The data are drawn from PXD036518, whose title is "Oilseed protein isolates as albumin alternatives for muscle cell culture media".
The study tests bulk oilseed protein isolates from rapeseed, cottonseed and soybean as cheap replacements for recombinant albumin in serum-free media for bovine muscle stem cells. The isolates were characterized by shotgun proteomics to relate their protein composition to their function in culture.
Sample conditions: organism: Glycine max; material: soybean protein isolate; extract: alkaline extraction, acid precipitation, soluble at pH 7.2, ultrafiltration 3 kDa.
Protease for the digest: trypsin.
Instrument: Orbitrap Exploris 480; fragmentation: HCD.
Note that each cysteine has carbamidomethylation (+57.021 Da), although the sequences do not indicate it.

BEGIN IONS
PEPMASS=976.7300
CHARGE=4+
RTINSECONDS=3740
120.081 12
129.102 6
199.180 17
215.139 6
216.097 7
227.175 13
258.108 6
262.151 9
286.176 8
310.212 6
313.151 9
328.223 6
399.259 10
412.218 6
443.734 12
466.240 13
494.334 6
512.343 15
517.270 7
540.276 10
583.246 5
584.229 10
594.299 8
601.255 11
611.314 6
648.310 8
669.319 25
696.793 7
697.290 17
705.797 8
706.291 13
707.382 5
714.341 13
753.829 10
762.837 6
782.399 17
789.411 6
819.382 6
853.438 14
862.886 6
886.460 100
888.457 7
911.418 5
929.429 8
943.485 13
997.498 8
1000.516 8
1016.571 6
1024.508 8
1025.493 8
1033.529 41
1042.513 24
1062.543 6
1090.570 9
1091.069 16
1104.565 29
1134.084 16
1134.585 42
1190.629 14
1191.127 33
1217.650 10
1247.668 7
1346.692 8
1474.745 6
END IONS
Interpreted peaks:
y19^2: 1090.570
y20^2 +S: 1134.084
y21^2 +L: 1190.629
b13^2: 706.291
b14^2 +I: 762.837
b15^2 +L: 819.382
b16^2 +S: 862.886
y1-18: 129.102
b13-18^2: 697.290
b14-18^2: 753.829
immonium F: 120.081
y19^2 isotope: 1091.069
y20^2 isotope: 1134.585
y21^2 isotope: 1191.127
Candidate: GKHQQEEEN(deam)EGGSILSGFTLEFLEHAFSVDKQIAK (25%); alternatively GKHQ(deam)QEEENEGGSILSGFTLEFLEHAFSVDKQIAK (10%); alternatively GKHQQ(deam)EEENEGGSILSGFTLEFLEHAFSVDKQIAK (10%); alternatively GKHQQEEENEGGSILSGFTLEFLEHAFSVDKQ(deam)IAK (5%); alternatively anything else (50%)
Localization is not certain.